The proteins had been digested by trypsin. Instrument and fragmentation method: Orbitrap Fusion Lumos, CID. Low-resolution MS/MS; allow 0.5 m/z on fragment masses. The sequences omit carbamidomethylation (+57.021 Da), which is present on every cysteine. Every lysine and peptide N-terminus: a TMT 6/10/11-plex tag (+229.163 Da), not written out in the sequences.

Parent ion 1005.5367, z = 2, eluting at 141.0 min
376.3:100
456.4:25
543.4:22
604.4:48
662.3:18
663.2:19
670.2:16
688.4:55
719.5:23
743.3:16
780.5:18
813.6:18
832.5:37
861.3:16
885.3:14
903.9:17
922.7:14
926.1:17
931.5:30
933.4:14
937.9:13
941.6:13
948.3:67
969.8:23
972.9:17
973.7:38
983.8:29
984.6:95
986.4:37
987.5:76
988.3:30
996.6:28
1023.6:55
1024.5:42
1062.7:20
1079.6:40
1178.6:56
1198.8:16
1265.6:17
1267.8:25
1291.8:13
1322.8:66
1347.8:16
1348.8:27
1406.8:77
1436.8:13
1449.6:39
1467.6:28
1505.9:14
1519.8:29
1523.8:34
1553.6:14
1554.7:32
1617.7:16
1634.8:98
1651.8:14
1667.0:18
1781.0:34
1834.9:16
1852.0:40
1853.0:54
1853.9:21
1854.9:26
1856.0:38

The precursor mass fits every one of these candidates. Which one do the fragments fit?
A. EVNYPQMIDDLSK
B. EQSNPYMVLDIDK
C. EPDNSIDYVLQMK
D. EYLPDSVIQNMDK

B; EQSNPYMVLDIDK.

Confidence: very strong
Annotation: 376.3 is y1; 604.4 is y3; 688.4 is b4; 719.5 is y4; 832.5 is y5; 931.5 is y6; 996.6 is prec-18^2; 1062.7 is y7; 1079.6 is b7; 1178.6 is b8; 1291.8 is b9; 1322.8 is y9; 1406.8 is b10; 1436.8 is y10; 1519.8 is b11; 1523.8 is y11; 1617.7 is b12-17; 1634.8 is b12; 1651.8 is y12